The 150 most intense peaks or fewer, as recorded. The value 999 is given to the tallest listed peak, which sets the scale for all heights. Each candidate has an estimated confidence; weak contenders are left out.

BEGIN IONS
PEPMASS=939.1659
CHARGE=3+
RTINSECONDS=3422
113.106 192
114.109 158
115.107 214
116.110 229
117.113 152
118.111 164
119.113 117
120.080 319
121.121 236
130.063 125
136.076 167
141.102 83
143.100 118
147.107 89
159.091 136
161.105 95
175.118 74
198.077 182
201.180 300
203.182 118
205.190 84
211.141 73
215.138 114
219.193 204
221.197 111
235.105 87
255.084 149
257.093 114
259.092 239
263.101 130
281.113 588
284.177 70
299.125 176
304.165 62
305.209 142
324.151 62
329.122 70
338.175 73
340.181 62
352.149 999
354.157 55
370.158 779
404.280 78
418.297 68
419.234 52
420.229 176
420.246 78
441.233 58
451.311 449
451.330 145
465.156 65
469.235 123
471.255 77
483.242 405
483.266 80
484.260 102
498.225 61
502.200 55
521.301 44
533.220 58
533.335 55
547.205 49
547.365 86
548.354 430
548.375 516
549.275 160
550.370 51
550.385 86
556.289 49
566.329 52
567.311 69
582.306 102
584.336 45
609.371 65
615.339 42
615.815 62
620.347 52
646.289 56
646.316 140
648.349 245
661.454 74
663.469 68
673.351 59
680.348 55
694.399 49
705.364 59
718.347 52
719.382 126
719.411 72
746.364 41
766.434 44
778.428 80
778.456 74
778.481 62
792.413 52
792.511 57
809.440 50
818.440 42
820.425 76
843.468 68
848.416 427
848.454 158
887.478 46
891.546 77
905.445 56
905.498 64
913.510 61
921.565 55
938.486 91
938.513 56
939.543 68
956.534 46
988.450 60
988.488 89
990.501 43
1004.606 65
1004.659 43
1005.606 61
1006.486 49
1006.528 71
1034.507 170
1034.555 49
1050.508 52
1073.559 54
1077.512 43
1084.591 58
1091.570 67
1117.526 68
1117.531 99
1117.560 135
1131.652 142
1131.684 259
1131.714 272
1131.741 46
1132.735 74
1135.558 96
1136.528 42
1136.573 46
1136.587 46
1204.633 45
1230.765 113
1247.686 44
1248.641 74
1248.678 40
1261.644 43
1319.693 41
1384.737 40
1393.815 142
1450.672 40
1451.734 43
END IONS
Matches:
1) (itraq8)-DEVAEWTLSDFDVILTEPK(itraq8) | confident, 99%
Mods: an iTRAQ 8-plex tag on the N-terminus and an iTRAQ 8-plex tag on K19
Chemical formula: C114[13C]14H199N27[15N]2O41
Calculated monoisotopic mass: 2814.4789 Da
Share of listed intensity explained: 26%
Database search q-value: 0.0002
Order not fixed by the main ion series: S9-D10, F11-I14, T16-E17
What each peak is: 113.106 is reporter, 114.109 is reporter, 115.107 is reporter, 116.110 is reporter, 117.113 is reporter, 118.111 is reporter, 119.113 is reporter, 121.121 is reporter, 159.091 is immonium W, 305.209 is intact tag, 420.246 is b1, 441.233 is int LTEP, 451.311 is y1, 548.375 is y2, 549.275 is b2, 620.347 is a3, 648.349 is b3, 719.382 is b4, 778.456 is y4, 848.416 is b5, 891.546 is y5, 1034.507 is b6, 1084.591 is y16^2+, 1117.560 is b7-H2O, 1135.558 is b7, 1248.641 is b8, 1450.672 is b10

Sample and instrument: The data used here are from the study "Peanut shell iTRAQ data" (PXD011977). Taxonomy: Arachis hypogaea. iTRAQ-labelled peptides pooled, fractionated by high-pH (pH 9.8) reversed-phase HPLC on a Prominence system, fractions analysed on a TripleTOF 5600. Recorded for this sample: run type: fraction series; material: shell; extract: high-pH reversed-phase peptide fraction; itraq channels: mixed treatment conditions. Proteolysis: trypsin. Measured on TripleTOF 5600.